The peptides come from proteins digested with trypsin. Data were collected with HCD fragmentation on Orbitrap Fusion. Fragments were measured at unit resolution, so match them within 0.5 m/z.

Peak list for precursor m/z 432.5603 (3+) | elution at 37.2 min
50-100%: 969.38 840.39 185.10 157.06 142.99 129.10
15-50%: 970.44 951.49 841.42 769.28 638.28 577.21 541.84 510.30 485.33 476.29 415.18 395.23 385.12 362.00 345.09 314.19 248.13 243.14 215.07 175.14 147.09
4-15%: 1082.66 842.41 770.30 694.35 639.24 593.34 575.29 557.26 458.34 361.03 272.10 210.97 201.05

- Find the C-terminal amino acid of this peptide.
  Lysine [K].

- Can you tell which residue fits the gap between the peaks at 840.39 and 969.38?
  Observed difference: 128.99. Matching residue: glutamate (E). Residue mass: 129.04.

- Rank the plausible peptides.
  1. AAALEAMKDFTK [very strong, 99%]

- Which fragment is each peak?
  129.10 (y1-H2O), 142.99 (b2), 147.09 (y1), 248.13 (y2), 395.23 (y3), 485.33 (y8(2+)), 510.30 (y4), 541.84 (y9(2+)), 575.29 (b11(2+)), 577.21 (y10(2+)), 638.28 (y5), 639.24 (y5 iso1), 769.28 (y6), 770.30 (y6 iso1), 840.39 (y7), 841.42 (y7 iso1), 969.38 (y8), 970.44 (y8 iso1), 1082.66 (y9)